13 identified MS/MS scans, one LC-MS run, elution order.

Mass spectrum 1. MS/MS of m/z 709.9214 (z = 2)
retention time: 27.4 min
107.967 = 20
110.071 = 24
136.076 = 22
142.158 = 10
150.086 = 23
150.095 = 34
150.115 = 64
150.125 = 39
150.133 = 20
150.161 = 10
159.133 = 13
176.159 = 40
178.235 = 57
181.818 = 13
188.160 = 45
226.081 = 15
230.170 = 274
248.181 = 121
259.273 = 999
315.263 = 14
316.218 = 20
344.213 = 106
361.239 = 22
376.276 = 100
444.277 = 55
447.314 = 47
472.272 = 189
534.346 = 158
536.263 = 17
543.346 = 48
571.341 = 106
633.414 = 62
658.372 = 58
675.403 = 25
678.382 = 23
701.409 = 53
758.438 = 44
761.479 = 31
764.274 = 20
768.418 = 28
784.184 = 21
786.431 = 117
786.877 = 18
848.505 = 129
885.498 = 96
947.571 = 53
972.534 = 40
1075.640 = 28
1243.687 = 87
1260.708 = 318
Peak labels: {"230.170": "tag ion", "316.218": "a_1", "344.213": "b_1", "376.276": "y_1", "444.277": "a_2", "447.314": "y_2", "472.272": "b_2", "534.346": "y_3", "543.346": "a_3", "571.341": "b_3", "633.414": "y_4", "658.372": "b_4", "701.409": "prec-NH3++", "758.438": "a_5", "761.479": "y_5", "768.418": "b_5-H2O", "786.431": "b_5", "848.505": "y_6", "885.498": "b_6", "947.571": "y_7", "972.534": "b_7", "1075.640": "y_8"}
Match: [TMT6plex]-NQVSQVSAK[TMT6plex] (99%)
Cleavages seen: 8 of 8 | Organism: Bacillus subtilis

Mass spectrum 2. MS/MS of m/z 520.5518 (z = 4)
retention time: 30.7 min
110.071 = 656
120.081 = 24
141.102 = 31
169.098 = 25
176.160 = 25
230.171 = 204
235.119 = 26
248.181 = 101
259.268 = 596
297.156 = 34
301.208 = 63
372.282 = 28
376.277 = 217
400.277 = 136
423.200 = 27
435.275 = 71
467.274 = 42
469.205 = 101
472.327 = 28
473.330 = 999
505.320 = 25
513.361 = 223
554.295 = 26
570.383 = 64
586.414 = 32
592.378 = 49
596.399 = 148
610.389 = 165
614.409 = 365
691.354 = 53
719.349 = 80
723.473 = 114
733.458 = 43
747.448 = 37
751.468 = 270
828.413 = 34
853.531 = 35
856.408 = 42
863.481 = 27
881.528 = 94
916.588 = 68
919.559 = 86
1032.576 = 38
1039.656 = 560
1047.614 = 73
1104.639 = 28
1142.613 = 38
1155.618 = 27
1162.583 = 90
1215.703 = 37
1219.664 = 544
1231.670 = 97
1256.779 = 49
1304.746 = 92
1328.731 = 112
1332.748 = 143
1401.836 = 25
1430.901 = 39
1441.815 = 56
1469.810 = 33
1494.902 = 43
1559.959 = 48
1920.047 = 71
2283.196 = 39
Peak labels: {"110.071": "imm(H)", "141.102": "int PA-CO", "169.098": "int PA", "230.171": "tag ion", "235.119": "int HP", "297.156": "int PAQ", "301.208": "b_1", "372.282": "a_2", "376.277": "y_1", "400.277": "b_2", "423.200": "int GDLH", "469.205": "int PAQGD", "473.330": "y_2", "513.361": "b_3", "586.414": "a_4", "592.378": "y_3-H2O", "596.399": "b_4-H2O", "610.389": "y_3", "614.409": "b_4", "723.473": "a_5", "733.458": "b_5-H2O", "747.448": "y_4", "751.468": "b_5", "919.559": "b_7", "1032.576": "y_7", "1047.614": "b_8", "1104.639": "b_9", "1219.664": "b_10", "1231.670": "y_9", "1328.731": "y_10", "1332.748": "b_11", "1441.815": "a_12", "1469.810": "b_12"}
Match: [TMT6plex]-AVLTHPAQGDLHHPK[TMT6plex] (99%)
Cleavages seen: 14 of 14 | Organism: Bacillus subtilis

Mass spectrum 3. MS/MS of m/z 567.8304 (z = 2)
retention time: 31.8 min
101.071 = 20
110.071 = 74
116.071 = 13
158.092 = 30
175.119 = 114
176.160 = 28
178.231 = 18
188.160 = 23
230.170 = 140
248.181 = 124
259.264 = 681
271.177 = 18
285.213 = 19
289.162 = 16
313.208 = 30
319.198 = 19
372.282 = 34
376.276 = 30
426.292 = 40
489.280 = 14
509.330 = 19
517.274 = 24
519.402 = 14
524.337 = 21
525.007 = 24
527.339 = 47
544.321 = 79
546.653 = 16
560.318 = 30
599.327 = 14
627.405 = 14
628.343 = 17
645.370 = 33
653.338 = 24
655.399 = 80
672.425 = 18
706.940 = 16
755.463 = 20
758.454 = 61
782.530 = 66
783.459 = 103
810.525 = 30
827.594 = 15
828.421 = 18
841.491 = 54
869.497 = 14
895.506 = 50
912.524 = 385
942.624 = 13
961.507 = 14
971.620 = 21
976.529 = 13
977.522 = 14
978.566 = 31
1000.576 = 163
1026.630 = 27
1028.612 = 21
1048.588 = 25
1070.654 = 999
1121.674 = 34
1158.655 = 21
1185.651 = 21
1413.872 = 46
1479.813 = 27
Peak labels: {"101.071": "imm(Q)", "158.092": "y_1-NH3", "175.119": "y_1", "230.170": "tag ion", "271.177": "y_2-NH3", "426.292": "b_2-CH4SO", "527.339": "b_3-CH4SO", "544.321": "y_4", "628.343": "y_5-NH3", "645.370": "y_5", "655.399": "b_4-CH4SO", "758.454": "y_6", "783.459": "b_5-CH4SO"}
Match: [TMT6plex]-M[Oxidation]LTQQLR (90%)
Cleavages seen: 4 of 6 | Organism: Bacillus subtilis

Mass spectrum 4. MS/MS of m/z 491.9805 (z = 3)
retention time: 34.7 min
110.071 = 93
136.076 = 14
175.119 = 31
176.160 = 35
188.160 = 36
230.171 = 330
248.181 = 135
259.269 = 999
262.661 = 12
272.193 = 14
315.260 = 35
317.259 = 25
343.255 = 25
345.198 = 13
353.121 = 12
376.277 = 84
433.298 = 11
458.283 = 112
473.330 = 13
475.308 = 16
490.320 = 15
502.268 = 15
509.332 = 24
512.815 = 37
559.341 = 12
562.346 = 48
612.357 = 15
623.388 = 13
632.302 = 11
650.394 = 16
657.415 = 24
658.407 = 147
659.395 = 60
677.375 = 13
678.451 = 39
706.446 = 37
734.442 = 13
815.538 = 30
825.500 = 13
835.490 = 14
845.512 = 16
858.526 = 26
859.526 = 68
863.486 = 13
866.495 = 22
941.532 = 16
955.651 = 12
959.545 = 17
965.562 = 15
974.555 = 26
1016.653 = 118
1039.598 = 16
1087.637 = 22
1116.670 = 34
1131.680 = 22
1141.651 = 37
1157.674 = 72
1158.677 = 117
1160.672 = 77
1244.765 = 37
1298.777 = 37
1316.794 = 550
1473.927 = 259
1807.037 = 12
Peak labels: {"230.171": "tag ion", "315.260": "a_1", "343.255": "b_1", "376.277": "y_1", "458.283": "b_2", "562.346": "y_3", "659.395": "y_4", "815.538": "b_3", "1016.653": "y_5", "1131.680": "y_6", "1473.927": "prec"}
Match: [TMT6plex]-LDK[TMT6plex]PGEK[TMT6plex] (90%)
Cleavages seen: 5 of 6 | Organism: Bacillus subtilis

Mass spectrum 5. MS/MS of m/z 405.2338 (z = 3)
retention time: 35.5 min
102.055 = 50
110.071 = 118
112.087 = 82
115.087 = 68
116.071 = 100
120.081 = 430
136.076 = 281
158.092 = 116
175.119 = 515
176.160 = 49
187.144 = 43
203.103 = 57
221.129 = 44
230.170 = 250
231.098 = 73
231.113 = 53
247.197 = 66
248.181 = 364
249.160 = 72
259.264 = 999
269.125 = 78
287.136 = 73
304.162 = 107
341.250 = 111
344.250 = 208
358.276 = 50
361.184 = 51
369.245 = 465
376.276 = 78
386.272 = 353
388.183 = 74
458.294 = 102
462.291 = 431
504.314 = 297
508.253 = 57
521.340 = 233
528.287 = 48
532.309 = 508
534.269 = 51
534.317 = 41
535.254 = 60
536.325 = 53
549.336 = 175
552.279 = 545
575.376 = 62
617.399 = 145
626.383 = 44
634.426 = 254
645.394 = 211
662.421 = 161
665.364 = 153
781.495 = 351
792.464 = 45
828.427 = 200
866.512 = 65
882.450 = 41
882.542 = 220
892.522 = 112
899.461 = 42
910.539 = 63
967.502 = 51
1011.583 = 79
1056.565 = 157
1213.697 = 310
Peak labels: {"102.055": "imm(E)", "112.087": "imm(R-NH3)", "120.081": "imm(F)", "136.076": "imm(Y)", "158.092": "y_1-NH3", "175.119": "y_1", "203.103": "int TE-CO", "230.170": "tag ion", "231.098": "int TE", "287.136": "y_2-NH3", "304.162": "y_2", "358.276": "a_1", "386.272": "b_1", "388.183": "y_3-NH3", "521.340": "a_2", "532.309": "b_2-NH3", "534.269": "y_4-H2O", "535.254": "y_4-NH3", "549.336": "b_2", "552.279": "y_4", "634.426": "a_3", "645.394": "b_3-NH3", "662.421": "b_3", "665.364": "y_5", "792.464": "b_4-NH3", "828.427": "y_6", "882.542": "a_5", "892.522": "b_5-H2O", "910.539": "b_5", "1213.697": "prec"}
Match: [TMT6plex]-RYIFTER (99%)
Cleavages seen: 5 of 6 | Organism: Bacillus subtilis

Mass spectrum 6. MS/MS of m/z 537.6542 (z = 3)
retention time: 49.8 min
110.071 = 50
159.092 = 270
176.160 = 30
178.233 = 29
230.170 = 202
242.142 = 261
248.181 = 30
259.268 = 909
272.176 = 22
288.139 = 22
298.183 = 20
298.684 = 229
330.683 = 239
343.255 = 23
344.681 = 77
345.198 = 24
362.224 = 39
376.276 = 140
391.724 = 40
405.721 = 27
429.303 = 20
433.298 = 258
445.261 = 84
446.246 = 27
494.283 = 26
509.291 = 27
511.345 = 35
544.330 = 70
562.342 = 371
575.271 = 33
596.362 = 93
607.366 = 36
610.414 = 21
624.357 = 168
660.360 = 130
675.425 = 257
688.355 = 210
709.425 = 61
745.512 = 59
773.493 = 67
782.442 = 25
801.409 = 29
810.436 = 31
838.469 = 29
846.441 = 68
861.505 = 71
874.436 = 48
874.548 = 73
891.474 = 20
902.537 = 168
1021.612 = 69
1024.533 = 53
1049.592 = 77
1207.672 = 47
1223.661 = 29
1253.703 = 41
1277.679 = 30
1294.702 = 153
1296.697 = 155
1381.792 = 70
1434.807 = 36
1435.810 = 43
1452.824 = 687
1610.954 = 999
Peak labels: {"159.092": "imm(W)", "230.170": "tag ion", "376.276": "y_1", "709.425": "y_3", "773.493": "b_3", "838.469": "y_4", "874.548": "a_4", "902.537": "b_4", "1024.533": "y_6", "1610.954": "prec"}
Match: [TMT6plex]-K[TMT6plex]GEEFWK[TMT6plex] (90%)
Cleavages seen: 4 of 6 | Organism: Bacillus subtilis

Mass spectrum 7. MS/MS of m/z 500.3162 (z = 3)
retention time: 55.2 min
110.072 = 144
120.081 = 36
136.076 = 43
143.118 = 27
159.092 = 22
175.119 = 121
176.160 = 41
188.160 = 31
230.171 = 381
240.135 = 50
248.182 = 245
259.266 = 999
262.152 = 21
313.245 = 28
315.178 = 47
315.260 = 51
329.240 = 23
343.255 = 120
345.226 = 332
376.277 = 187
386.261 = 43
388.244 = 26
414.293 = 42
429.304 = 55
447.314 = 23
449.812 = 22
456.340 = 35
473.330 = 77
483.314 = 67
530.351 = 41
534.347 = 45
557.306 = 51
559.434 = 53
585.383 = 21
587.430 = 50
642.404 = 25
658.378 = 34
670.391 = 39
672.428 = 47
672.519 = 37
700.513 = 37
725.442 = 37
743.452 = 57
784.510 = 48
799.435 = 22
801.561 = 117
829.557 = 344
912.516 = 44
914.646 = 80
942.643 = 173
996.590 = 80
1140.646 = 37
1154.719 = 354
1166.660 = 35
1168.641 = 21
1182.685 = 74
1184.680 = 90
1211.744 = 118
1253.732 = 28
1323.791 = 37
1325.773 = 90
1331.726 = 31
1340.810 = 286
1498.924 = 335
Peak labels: {"175.119": "y_1", "230.171": "tag ion", "345.226": "y_3", "557.306": "y_5", "559.434": "a_1", "587.430": "b_1", "670.391": "y_6", "672.519": "a_2", "700.513": "b_2", "799.435": "y_7", "801.561": "a_3", "829.557": "b_3", "912.516": "y_8", "914.646": "a_4", "942.643": "b_4", "1154.719": "b_6", "1211.744": "b_7"}
Match: [TMT6plex]-K[TMT6plex]LELPDGIR (99%)
Cleavages seen: 7 of 8 | Organism: Bacillus subtilis

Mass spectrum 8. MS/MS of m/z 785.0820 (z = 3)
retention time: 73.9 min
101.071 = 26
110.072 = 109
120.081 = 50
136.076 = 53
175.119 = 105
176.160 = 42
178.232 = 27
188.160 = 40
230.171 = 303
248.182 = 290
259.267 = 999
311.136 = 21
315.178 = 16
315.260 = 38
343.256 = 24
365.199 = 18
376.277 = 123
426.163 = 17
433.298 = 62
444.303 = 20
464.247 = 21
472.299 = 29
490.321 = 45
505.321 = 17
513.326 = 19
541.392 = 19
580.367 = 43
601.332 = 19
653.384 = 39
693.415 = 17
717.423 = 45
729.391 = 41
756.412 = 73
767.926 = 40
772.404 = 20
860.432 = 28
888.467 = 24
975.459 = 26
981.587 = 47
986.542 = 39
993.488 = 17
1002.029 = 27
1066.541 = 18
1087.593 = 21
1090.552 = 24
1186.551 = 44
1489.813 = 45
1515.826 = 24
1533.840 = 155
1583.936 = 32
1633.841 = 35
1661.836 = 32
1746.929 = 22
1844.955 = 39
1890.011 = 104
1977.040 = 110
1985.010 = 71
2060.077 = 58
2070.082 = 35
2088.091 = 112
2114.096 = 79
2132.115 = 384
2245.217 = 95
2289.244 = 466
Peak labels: {"101.071": "imm(Q)", "110.072": "imm(H)", "120.081": "imm(F)", "136.076": "imm(Y)", "230.171": "tag ion", "365.199": "b_4++", "376.277": "y_1", "433.298": "y_2", "490.321": "y_3", "601.332": "b_3", "653.384": "y_4", "729.391": "b_4", "860.432": "b_5", "1186.551": "b_8-NH3"}
Match: [TMT6plex]-HSFQMNQTVLDGLYGGK[TMT6plex] (90%)
Cleavages seen: 7 of 16 | Organism: Bacillus subtilis

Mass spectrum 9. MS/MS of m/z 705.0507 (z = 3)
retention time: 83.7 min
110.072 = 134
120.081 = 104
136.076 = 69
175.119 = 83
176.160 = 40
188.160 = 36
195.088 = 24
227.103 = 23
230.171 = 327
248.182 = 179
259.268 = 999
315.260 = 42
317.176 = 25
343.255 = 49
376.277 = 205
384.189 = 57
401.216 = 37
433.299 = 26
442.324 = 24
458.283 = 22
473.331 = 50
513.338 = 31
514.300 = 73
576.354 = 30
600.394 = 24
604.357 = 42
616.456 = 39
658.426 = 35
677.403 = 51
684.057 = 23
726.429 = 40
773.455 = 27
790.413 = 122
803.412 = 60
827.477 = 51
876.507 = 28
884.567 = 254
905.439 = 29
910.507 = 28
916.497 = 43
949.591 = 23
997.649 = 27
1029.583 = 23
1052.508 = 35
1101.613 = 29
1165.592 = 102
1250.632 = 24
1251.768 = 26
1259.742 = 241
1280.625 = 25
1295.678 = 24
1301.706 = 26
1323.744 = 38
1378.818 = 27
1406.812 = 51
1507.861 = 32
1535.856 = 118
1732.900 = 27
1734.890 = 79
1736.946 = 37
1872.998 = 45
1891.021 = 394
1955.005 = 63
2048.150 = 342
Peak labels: {"120.081": "imm(F)", "175.119": "y_1", "230.171": "tag ion", "384.189": "y_3-NH3", "401.216": "y_3", "514.300": "y_4", "790.413": "y_6", "884.567": "b_4-CH4SO", "905.439": "y_7", "997.649": "b_5-CH4SO", "1052.508": "y_8", "1165.592": "y_9", "1259.742": "b_7-CH4SO", "1280.625": "y_10", "1323.744": "b_7", "1406.812": "b_8-CH4SO", "1535.856": "b_9-CH4SO", "1736.946": "y_12"}
Match: [TMT6plex]-M[Oxidation]K[TMT6plex]VDLFDFELPER (90%)
Cleavages seen: 9 of 12 | Organism: Bacillus subtilis
Another precursor seems to contribute: [TMT6plex]-GTSDNVLLLLHGTGGNEHDLLSLGR (4+), giving y_6 658.426, y_7 773.455, b_6 803.412, b_7 916.497, b_8 1029.583

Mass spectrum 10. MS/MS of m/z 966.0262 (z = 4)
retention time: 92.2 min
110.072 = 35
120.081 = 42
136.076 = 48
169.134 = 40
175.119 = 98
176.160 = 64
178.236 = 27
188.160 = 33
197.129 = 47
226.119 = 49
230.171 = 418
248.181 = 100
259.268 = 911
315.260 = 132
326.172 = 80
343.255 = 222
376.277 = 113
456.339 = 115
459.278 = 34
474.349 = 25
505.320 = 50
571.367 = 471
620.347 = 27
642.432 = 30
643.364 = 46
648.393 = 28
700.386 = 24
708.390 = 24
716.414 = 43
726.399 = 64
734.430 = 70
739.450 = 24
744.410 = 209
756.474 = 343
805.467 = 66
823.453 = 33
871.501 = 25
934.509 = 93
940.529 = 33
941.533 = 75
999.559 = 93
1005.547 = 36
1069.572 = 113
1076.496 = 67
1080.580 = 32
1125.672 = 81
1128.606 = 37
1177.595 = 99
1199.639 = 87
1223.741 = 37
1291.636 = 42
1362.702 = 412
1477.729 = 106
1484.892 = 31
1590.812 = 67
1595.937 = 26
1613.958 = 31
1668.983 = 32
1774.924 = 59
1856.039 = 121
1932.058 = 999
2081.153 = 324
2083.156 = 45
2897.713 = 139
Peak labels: {"120.081": "imm(F)", "230.171": "tag ion", "376.277": "y_1", "459.278": "b_3", "505.320": "y_2", "620.347": "y_3", "643.364": "b_5", "716.414": "a_6", "726.399": "b_6-H2O", "744.410": "b_6", "823.453": "b_7-H2O", "940.529": "b_8", "1069.572": "b_9", "1223.741": "y_6"}
Match: [TMT6plex]-TAGPSTPVEITGLNDVPQAGDQFLVFK[TMT6plex]DEK[TMT6plex] (90%)
Cleavages seen: 9 of 29 | Organism: Bacillus subtilis

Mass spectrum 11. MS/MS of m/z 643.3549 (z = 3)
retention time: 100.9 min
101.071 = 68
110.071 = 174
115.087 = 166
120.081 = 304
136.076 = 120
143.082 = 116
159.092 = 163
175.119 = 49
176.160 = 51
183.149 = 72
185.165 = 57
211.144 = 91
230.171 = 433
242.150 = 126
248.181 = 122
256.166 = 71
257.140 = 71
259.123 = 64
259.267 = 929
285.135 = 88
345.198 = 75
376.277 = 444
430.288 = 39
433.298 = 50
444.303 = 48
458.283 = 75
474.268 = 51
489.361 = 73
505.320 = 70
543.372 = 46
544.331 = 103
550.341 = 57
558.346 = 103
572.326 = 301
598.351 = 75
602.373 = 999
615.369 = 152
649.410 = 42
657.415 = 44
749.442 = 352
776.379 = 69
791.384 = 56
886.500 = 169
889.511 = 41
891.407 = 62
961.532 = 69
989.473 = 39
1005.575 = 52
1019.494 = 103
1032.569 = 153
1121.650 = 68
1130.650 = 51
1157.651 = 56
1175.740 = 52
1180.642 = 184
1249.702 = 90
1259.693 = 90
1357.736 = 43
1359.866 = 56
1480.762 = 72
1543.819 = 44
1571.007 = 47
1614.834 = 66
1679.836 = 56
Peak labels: {"120.081": "imm(F)", "230.171": "tag ion", "345.198": "b_1", "376.277": "y_1", "550.341": "y_3", "649.410": "y_4", "791.384": "b_5", "1019.494": "b_7"}
Match: [TMT6plex]-DMVDTVEFLVSSK[TMT6plex] (90%)
Cleavages seen: 6 of 12 | Organism: Bacillus subtilis

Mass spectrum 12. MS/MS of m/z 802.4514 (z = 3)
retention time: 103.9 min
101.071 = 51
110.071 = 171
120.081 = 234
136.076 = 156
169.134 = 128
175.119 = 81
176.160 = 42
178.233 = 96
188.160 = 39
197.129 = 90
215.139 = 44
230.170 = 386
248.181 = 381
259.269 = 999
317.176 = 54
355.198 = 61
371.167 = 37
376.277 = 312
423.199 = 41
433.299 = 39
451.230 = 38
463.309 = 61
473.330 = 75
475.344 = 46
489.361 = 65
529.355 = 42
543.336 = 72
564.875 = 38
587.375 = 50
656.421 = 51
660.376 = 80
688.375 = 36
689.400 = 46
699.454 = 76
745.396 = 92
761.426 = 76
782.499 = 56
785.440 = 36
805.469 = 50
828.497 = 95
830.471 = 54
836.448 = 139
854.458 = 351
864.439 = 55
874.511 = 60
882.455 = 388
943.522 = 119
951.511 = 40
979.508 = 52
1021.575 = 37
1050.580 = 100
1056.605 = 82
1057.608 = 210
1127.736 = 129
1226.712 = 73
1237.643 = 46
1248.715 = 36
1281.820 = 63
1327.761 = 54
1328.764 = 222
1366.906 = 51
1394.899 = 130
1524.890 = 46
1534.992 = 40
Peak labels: {"110.071": "imm(H)", "175.119": "y_1", "230.170": "tag ion", "660.376": "a_4", "688.375": "b_4", "699.454": "y_7", "745.396": "b_5", "828.497": "y_8", "854.458": "a_6", "864.439": "b_6-H2O", "882.455": "b_6", "943.522": "y_9", "951.511": "a_7", "979.508": "b_7", "1056.605": "y_10", "1226.712": "y_12", "1327.761": "y_13"}
Match: [TMT6plex]-EISEGHPVTGILDELAAIVGR (90%)
Cleavages seen: 11 of 20 | Organism: Bacillus subtilis

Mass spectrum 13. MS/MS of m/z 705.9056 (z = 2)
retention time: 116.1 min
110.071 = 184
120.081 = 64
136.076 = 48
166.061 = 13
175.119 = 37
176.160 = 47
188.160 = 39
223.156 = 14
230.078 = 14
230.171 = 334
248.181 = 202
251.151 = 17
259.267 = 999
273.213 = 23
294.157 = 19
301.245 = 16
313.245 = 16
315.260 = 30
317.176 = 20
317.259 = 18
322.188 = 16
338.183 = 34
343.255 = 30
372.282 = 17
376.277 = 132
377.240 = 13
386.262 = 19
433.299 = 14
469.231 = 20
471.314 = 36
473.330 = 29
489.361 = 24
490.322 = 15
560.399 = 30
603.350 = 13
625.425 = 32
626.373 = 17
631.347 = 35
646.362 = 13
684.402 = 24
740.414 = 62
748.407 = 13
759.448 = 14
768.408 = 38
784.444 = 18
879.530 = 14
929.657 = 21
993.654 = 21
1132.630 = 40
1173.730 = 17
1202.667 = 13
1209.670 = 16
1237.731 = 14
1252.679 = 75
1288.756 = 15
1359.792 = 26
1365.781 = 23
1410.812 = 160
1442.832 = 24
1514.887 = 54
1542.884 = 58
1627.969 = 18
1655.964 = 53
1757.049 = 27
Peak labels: {"120.081": "imm(F)", "230.171": "tag ion", "376.277": "y_1", "377.240": "b_1", "490.322": "b_2", "748.407": "b_4", "1410.812": "prec"}
Match: [TMT6plex]-FLEETWK[TMT6plex] (90%)
Cleavages seen: 4 of 6 | Organism: Bacillus subtilis

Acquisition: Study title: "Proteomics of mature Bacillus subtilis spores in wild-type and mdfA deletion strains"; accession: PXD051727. The sample comes from Bacillus subtilis PY79. The study asks how metabolic differentiation during sporulation, which depends on the mdfA (yjbA) gene, affects the proteome of mature Bacillus subtilis spores. Wild-type and mdfA deletion spores were labelled with two TMT10plex tags (129C and 130N), combined, and split into eight high-pH reversed-phase fractions. Spores lysed in 8 M urea, reduced with TCEP, alkylated with chloroacetamide, digested with LysC and trypsin, C18 desalted, TMT10plex labelled, high-pH reversed-phase fractionated into 8 fractions; nano-UPLC C18 with Orbitrap Fusion Lumos HCD data-dependent acquisition. Sample details: strain: PY79; material: mature spores; extract: high pH reversed-phase peptide fraction; fraction: 5. Digestion was done with trypsin.